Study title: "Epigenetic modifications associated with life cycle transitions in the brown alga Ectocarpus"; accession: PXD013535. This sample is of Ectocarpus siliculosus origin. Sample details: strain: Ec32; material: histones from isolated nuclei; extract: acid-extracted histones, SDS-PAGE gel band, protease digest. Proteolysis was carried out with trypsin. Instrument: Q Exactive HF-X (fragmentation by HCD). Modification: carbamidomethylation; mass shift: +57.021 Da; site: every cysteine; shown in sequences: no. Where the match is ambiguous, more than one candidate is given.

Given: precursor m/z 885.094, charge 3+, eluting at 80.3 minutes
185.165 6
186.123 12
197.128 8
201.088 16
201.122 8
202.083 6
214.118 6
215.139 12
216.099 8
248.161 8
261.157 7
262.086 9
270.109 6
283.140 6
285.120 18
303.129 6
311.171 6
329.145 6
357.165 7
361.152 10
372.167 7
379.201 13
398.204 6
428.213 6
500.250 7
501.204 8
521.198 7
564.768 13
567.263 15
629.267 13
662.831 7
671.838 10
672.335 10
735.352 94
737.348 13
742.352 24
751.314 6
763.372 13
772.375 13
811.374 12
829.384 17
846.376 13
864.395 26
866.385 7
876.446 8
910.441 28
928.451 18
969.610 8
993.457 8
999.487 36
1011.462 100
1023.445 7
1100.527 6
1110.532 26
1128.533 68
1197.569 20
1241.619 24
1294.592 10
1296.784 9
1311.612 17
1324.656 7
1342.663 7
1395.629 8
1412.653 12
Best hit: AYHEQLSVAEITNSVFEPAGMMTK
Conf.: 99%
Modifications: none
Theoretical neutral mass: 2652.2564 Da
Share of listed intensity explained: 82%
Cleavages seen: 18 of 23
Source protein: Tubulin alpha chain (TUA, D8LPR8)
Protein's organism: Ectocarpus siliculosus
Residues whose order the peaks leave open: A1-H3, P18-A19, G20-M21, T23-K24
Annotation:
185.165 6 unassigned
186.123 12 unassigned
197.128 8 int(IT-H2O)
201.088 16 int(AE)
201.122 8 int(LS)
202.083 6 int(NS)
214.118 6 unassigned
215.139 12 int(IT)
216.099 8 int(TN)
248.161 8 y2
261.157 7 unassigned
262.086 9 unassigned
270.109 6 unassigned
283.140 6 unassigned
285.120 18 int(TNS-H2O)
303.129 6 int(TNS)
311.171 6 unassigned
329.145 6 unassigned
357.165 7 unassigned
361.152 10 unassigned
372.167 7 b3
379.201 13 y3
398.204 6 unassigned
428.213 6 unassigned
500.250 7 b9(2+)
501.204 8 b4
521.198 7 unassigned
564.768 13 b10(2+)
567.263 15 y5
629.267 13 b5
662.831 7 b12-H2O(2+)
671.838 10 b12(2+)
672.335 10 b12(2+) isotope
735.352 94 y7
737.348 13 unassigned
742.352 24 b6
751.314 6 unassigned
763.372 13 y14(2+)
772.375 13 b14(2+)
811.374 12 b7-H2O
829.384 17 b7
846.376 13 unassigned
864.395 26 y8
866.385 7 unassigned
876.446 8 unassigned
910.441 28 b8-H2O
928.451 18 b8
969.610 8 unassigned
993.457 8 y9-H2O
999.487 36 b9
1011.462 100 y9
1023.445 7 unassigned
1100.527 6 unassigned
1110.532 26 y10
1128.533 68 b10
1197.569 20 y11
1241.619 24 b11
1294.592 10 y12-NH3
1296.784 9 unassigned
1311.612 17 y12
1324.656 7 b12-H2O
1342.663 7 b12
1395.629 8 y13-NH3
1412.653 12 y13